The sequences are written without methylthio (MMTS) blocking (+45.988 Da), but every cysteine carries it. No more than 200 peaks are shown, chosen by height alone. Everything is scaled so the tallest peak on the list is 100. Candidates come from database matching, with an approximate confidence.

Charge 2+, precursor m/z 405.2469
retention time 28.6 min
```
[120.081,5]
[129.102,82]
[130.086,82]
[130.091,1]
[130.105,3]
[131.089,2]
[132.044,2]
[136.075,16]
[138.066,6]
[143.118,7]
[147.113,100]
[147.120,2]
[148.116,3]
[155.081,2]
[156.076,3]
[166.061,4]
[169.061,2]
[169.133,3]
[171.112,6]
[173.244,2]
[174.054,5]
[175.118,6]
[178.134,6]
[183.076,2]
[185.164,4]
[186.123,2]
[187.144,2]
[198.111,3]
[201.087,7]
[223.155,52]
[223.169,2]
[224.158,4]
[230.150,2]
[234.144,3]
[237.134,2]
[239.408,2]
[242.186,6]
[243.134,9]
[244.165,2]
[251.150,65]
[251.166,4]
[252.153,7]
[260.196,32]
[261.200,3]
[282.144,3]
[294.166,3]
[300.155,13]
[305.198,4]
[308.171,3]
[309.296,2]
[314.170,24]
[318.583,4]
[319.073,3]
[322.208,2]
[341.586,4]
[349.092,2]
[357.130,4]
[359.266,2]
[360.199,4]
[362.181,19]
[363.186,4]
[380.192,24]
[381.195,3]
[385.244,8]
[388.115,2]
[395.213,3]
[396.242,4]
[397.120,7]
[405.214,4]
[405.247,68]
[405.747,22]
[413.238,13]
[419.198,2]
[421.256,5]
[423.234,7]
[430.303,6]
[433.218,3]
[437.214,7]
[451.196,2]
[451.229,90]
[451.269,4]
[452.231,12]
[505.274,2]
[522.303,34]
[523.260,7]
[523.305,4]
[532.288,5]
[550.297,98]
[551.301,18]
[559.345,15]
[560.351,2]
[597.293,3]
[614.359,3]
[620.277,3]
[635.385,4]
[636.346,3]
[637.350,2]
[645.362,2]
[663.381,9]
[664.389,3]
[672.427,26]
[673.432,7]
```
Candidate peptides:
- HLEAVIK (confidence 99%)
Mods: none
Formula: C37H64N10O10
Matched intensity: 84%
Bond coverage: 6 of 6
Measured neutral mass: 808.479 Da
Assigned peaks: y1-H2O (129.102), y1-NH3 (130.086), y1-H2O iso1 (130.105), y1-NH3 iso1 (131.089), int AV-CO (143.118), y1 (147.113), y1 iso1 (148.116), int AV (171.112), int EA-H2O (183.076), int EA (201.087), a2 (223.155), a2 iso1 (224.158), y2-H2O (242.186), int LE (243.134), b2 (251.150), b2 iso1 (252.153), y2 (260.196), y2 iso1 (261.200), int EAV-H2O (282.144), int EAV (300.155), int LEA (314.170), y3 (359.266), b3-H2O (362.181), b3-H2O iso1 (363.186), b3 (380.192), b3 iso1 (381.195), parent-H2O²⁺ (396.242), parent²⁺ (405.247), parent²⁺ iso1 (405.747), int LEAV (413.238), a4 (423.234), y4 (430.303), b4-H2O (433.218), b4 (451.229), b4 iso1 (452.231), a5 (522.303), a5 iso1 (523.305), b5-H2O (532.288), b5 (550.297), b5 iso1 (551.301), y5 (559.345), y5 iso1 (560.351), a6 (635.385), b6 (663.381), b6 iso1 (664.389), y6 (672.427), y6 iso1 (673.432)

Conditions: Taxonomy: Marchantia polymorpha. Proteolysis: trypsin. Setup: Orbitrap Exploris 480, HCD.